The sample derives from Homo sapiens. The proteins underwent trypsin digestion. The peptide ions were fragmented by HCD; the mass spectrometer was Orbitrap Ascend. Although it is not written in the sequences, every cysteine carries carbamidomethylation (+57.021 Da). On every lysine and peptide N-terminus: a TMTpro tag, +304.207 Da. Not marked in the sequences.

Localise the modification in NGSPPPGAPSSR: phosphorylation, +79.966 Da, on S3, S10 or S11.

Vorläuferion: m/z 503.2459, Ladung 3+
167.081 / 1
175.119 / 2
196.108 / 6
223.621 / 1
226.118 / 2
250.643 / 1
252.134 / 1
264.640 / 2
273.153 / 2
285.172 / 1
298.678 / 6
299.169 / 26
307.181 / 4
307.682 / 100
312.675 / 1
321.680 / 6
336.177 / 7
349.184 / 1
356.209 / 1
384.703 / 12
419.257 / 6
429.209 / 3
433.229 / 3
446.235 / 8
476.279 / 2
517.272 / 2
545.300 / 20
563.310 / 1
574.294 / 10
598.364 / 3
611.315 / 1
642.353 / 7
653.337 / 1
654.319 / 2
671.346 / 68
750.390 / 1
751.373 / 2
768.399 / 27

Site = S3; peptide = NGS(ph)PPPGAPSSR. The observation of y8++ at 384.703, y7 at 671.346 and y8 at 768.399 is consistent with S3 and inconsistent with S10. Localization to S3 is in line with y8++ at 384.703, y7 at 671.346 and y8 at 768.399; localization to S11 is not.

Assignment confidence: near certain, 99%
Assigned peaks:
| m/z | ion |
|---|---|
| 175.119 | y1 +R |
| 349.184 | y3 +SS |
| 446.235 | y4 +P |
| 223.621 | y4++ |
| 517.272 | y5 +A |
| 574.294 | y6 +G |
| 671.346 | y7 +P |
| 336.177 | y7++ |
| 768.399 | y8 +P |
| 384.703 | y8++ |
| 433.229 | y9++ +P |
| 419.257 | b1 +N |
| 476.279 | b2 +G |
| 429.209 | y4-NH3 |
| 653.337 | y7-H2O |
| 654.319 | y7-NH3 |
| 750.390 | y8-H2O |
| 751.373 | y8-NH3 |
| 545.300 | b3-H3PO4 |
| 642.353 | b4-H3PO4 |
| 226.118 | internal-PGA |
| 252.134 | internal-PPG |